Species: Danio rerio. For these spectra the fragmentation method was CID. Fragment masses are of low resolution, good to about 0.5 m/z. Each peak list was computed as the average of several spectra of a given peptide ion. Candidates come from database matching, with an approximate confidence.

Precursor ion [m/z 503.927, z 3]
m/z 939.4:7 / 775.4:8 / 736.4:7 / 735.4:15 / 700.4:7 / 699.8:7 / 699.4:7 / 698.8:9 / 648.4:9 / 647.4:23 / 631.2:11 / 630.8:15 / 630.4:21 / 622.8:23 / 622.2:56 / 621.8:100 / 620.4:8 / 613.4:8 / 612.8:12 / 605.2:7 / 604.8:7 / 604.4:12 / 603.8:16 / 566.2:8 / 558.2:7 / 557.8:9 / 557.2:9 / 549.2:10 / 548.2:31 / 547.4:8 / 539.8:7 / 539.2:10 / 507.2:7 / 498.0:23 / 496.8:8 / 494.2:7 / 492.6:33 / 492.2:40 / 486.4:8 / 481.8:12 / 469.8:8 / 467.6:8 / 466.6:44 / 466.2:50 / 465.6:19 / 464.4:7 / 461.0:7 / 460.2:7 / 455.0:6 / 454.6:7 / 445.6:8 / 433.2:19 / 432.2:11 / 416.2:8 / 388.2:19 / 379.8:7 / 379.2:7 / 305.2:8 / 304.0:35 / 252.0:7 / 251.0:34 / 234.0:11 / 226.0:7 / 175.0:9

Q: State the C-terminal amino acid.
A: Arginine (R).

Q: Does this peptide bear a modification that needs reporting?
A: The answer is no.

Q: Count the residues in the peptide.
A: 12 amino acid residues.

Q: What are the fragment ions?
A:
466.2: y11^3
304.0: y2
251.0: b2
548.2: y4
647.4: y5
498.0: prec-H2O^3
630.4: y10^2
388.2: y6^2
433.2: y3
603.8: b10^2
735.4: b6
481.8: b8^2
432.2: b7^2
539.2: b9^2
549.2: y4+i
698.8: y11^2
175.0: y1
648.4: y5+i
620.4: b5
775.4: y6
416.2: y3-NH3
445.6: y7^2
566.2: y9^2
379.2: b3
736.4: b6+i
507.2: b4

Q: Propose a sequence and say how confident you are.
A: LHQQIDKVDEER, probability 99%

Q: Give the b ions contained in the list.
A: b2, b3, b4, b5, b6, b7, b8, b9 and b10.